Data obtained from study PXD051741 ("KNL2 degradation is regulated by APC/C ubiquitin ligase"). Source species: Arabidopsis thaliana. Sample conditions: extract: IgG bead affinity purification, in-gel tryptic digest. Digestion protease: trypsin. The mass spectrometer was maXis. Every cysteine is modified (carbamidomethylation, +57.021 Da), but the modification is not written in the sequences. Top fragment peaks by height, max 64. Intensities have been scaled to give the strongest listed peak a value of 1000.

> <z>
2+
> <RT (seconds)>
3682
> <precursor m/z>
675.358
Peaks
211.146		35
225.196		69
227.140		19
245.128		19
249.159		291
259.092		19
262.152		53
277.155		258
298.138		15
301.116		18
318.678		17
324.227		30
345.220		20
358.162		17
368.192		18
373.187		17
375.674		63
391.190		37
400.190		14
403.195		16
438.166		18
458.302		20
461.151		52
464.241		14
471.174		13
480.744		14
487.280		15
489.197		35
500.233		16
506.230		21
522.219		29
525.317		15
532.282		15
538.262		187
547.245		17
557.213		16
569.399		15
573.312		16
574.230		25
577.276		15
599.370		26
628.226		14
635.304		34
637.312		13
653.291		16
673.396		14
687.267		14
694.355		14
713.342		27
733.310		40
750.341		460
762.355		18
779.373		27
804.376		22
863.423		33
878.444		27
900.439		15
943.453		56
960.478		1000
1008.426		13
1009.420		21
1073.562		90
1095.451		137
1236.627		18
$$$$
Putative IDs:
* IYIPLPDFESR | 0.99
Explained intensity: 73%
Bond coverage: 9 of 10
Protein match: Katanin p60 ATPase-containing subunit A1 (AAA1, Q9SEX2)
Residues: 408-418
Matched peaks:
262.152 y2 +SR
391.190 y3 +E
538.262 y4 +F
653.291 y5 +D
750.341 y6 +P
375.674 y6++
863.423 y7 +L
960.478 y8 +P
480.744 y8++
1073.562 y9 +I
1236.627 y10 +Y
277.155 b2 +IY
373.187 y3-H2O
733.310 y6-NH3
943.453 y8-NH3
249.159 a2
211.146 internal-IP
324.227 internal-IPL
489.197 internal-PDFE